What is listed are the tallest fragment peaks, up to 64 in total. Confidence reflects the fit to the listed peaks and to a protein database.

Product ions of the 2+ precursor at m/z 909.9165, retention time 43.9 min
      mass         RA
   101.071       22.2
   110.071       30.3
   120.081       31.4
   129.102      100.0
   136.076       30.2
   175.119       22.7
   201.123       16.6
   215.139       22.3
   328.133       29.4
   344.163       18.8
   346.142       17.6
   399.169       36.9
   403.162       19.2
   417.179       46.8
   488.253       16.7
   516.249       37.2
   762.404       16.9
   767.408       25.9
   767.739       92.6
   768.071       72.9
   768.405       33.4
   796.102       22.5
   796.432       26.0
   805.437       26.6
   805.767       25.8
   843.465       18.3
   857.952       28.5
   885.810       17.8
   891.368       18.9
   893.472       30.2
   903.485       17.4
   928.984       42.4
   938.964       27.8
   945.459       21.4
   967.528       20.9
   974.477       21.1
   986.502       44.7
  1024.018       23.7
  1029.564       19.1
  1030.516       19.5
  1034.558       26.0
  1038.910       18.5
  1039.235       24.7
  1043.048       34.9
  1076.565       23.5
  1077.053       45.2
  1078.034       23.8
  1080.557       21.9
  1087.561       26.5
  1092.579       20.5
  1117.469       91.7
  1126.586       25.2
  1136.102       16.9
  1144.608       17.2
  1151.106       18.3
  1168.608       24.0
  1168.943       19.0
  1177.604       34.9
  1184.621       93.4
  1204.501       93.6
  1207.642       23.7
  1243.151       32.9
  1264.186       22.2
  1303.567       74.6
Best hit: ELCAVVSPEGMFDYMK [strong]
Mods: none
Chemical formula: C80H123N17O25S3
Monoisotopic mass: 1817.8038 Da
Precursor error: +8.0 ppm
Bond coverage: 6 of 15
From protein: ADP-L-glycero-D-manno-heptose-6-epimerase (hldD, B2UQ57)
Identified fragments: y1-H2O at 129.102, y10 at 1204.501, y9 at 1117.469, y11 at 1303.567, b4 at 417.179, b5 at 516.249, b4-H2O at 399.169, imm(F) at 120.081, imm(Y) at 136.076, b3-H2O at 328.133, a2 at 215.139, y7 at 891.368, b3 at 346.142, a5 at 488.253

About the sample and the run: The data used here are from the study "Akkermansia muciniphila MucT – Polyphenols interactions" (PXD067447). The sample under study is from Akkermansia muciniphila ATCC BAA-835. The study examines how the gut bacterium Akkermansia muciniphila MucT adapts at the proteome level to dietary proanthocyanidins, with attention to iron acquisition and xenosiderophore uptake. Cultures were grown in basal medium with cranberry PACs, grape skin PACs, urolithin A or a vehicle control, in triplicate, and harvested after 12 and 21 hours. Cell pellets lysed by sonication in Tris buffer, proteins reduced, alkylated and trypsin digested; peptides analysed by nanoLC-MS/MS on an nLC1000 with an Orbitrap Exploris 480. Recorded for this sample: strain: MucT (ATCC BAA-835); material: cells; medium: basal medium; treatment: vehicle control; time: 21 h. For digestion, trypsin was used. Instrument = Orbitrap Exploris 480; fragmentation = HCD.